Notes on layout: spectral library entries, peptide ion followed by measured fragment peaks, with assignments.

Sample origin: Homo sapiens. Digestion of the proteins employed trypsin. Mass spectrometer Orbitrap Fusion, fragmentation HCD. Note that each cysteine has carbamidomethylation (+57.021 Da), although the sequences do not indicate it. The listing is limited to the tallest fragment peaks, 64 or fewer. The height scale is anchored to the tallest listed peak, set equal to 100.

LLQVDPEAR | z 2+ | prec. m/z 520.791
120.080 7
129.101 9
130.065 4
136.076 16
147.112 8
149.045 6
159.091 9
169.132 4
172.114 3
175.118 9 y1
181.097 3
183.112 10
199.181 36 a2
200.139 5 internal QV-CO
204.135 4
210.025 10
211.107 5
216.096 3
217.138 6
227.176 11 b2
228.134 8 internal QV
231.096 4
236.629 7 y4^2+
242.149 6 internal LQ
246.156 19 y2
281.052 8
282.051 7
283.048 5
294.142 5 y5^2+
299.062 15
300.062 8
301.059 7
325.152 4
329.183 3
341.220 3 internal LQV
345.975 4
355.233 7 b3
391.686 3
397.244 4
398.701 20 y7-H2O^2+
416.036 5
455.223 3 y4-NH3
472.251 100 y4
499.324 12
509.229 3
587.278 20 y5
600.376 13
635.282 3
686.342 28 y6
687.354 9
713.455 7
718.320 7
749.381 6
757.380 3
782.360 9
796.390 4 y7-H2O
797.389 11
798.374 3
814.393 42
815.406 17
881.386 3
927.484 4 y8
928.520 5
1018.477 3
Confidence: firm

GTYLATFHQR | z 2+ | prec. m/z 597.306
120.080 2 imm(F)
121.437 2
129.101 8
130.084 2
131.081 6 a2
132.212 2
136.076 59 imm(Y)
143.081 2
159.076 2 b2
159.112 2
173.413 2
174.058 3
175.119 9 y1
197.247 2
210.025 3
233.127 3
249.159 11 internal YL-CO
263.121 2
266.127 3 internal HQ
276.134 3
277.154 6 internal YL
303.101 2
303.177 8 y2
304.129 39 b3-H2O
322.140 11 b3
344.679 4 y5^2+
380.197 10 y6^2+
407.230 3 a4
422.881 2
423.210 7 y3-NH3
435.226 3 b4
436.741 5 y7^2+
440.238 13 y3
518.268 3 y8^2+
534.268 3
574.266 2
582.297 4
585.273 3
587.304 20 y4
630.826 10
631.331 11
648.324 3
669.322 7
671.326 4 y5-NH3
688.352 53 y5
696.333 3
741.382 8 y6-H2O
742.366 8 y6-NH3
759.389 100 y6
782.402 6
793.383 5
854.472 3
855.461 3
860.366 4
872.473 37 y7
942.490 3
976.505 3
1035.543 12 y8
1036.526 5
Confidence: firm

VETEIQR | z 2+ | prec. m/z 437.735
120.081 5
123.988 2
129.065 2
129.103 20
130.086 12
130.095 3
136.076 43
142.097 3
143.118 24
147.113 14
156.102 3
158.092 9 y1-NH3
171.112 4
175.119 100 y1
178.053 7
183.113 5
183.149 3
187.107 3
191.085 3
201.124 44 a2
203.102 4 internal ET-CO
210.025 19
213.085 3 internal ET-H2O
221.128 18
226.020 6
226.154 3
229.118 13 b2
231.097 6 internal ET
235.144 37
239.112 3
242.149 5 internal IQ
244.165 5
246.156 4
249.123 3
257.161 12
258.145 3
263.140 18
268.142 3
269.124 3
274.188 4
286.151 11 y2-NH3
299.140 5
303.177 9 y2
382.210 3
399.236 6 y3-NH3
402.213 17
416.261 25 y3
419.237 3
420.225 20
422.174 3
505.218 4
531.313 3
537.187 3
545.306 16 y4
570.737 2
602.323 7
629.326 3 y5-NH3
646.353 93 y5
683.300 4
707.266 6
708.259 4
757.383 19 y6-H2O
775.395 33 y6
846.357 3
Confidence: firm

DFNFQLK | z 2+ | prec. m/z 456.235
120.081 44 imm(F)
129.103 10 y1-H2O
130.065 5
130.087 8 y1-NH3
147.113 12 y1
163.111 4
165.102 2
172.075 4
175.087 17
175.118 3
182.129 2
190.086 5
199.181 2
200.139 3
214.155 2 internal QL-CO
217.097 12
234.123 11 internal FN-CO
235.108 100 a2
242.150 2 internal QL
242.187 2 y2-H2O
245.093 7 b2-H2O
247.583 1
259.106 2
260.197 18 y2
262.119 12 internal FN
263.103 5 b2
276.135 11 internal FQ
277.133 2
279.145 3
356.124 3
360.120 1 b3-NH3
370.245 9 y3-H2O
371.229 12 y3-NH3
372.168 3
373.150 6
374.158 2
377.149 2 b3
388.255 8 y3
390.176 25 internal NFQ
401.142 1
401.287 3
409.187 2 internal FNF
458.311 2
461.184 2
500.291 2
503.263 3 internal NFQL
514.379 2
520.225 2
535.323 20 y4
545.309 3
571.395 3
614.328 2
615.319 3
615.422 4
632.338 14 y5-NH3
649.366 35 y5
660.335 2
671.347 2
684.475 5
748.354 2
806.424 3
807.417 3
827.413 1
881.529 2
Confidence: firm